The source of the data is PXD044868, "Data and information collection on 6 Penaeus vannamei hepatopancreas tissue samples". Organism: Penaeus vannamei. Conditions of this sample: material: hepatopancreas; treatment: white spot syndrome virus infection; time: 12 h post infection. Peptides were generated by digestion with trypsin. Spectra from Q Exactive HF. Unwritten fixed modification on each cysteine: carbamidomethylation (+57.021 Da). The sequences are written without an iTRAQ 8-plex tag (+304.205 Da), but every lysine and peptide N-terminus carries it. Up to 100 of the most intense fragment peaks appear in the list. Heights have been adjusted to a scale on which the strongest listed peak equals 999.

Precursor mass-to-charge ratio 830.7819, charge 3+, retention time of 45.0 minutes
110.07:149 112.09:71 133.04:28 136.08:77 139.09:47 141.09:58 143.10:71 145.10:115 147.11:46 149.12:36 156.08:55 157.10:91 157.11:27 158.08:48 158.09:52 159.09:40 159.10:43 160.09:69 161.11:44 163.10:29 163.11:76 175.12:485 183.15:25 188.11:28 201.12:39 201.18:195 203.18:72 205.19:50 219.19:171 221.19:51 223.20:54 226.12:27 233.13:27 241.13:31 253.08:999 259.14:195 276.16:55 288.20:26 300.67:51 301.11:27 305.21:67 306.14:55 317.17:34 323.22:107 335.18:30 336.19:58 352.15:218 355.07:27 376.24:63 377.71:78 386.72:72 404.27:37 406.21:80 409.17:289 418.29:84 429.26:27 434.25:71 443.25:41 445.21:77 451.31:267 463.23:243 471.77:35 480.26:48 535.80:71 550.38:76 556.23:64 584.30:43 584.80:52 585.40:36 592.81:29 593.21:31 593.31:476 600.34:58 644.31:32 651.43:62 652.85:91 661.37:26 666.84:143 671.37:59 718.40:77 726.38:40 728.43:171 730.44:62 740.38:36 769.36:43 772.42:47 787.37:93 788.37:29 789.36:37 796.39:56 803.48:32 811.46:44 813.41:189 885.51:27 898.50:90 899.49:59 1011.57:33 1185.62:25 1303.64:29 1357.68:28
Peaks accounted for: y1 +K at 451.31, y2 +V at 550.38, y3 +T at 651.43, y4 +C at 811.46, y5 +S at 898.50, y6 +L at 1011.57, b1 +A at 376.24, b3 +SH at 600.34, b3^2+ at 300.67, b4 +A at 671.37, b4^2+ at 336.19, b5 +T at 772.42, b5^2+ at 386.72, b6 +L at 885.51, b6^2+ at 443.25, b7^2+ +G at 471.77, b8^2+ +Q at 535.80, b9 +D at 1185.62, b9^2+ at 593.31, b10^2+ +F at 666.84, b11^2+ +F at 740.38, b5-H2O^2+ at 377.71, b6-H2O^2+ at 434.25, b9-H2O^2+ at 584.30, b9-NH3^2+ at 584.80, Imm-H at 110.07, Imm-C(cam) at 133.04
Suggested sequence: ASHATLGQDFFLSCTVK
Confidence in the match: confident, 99%
Other possibilities: none
PTMs: only the fixed ones
Theoretical neutral mass: 2489.3198 Da
Error: +1.6 ppm
Matched intensity: 26%
Bond coverage: 15 of 16
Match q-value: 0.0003
From protein: Ig-like domain-containing protein (C7M84_009012, A0A3R7P174)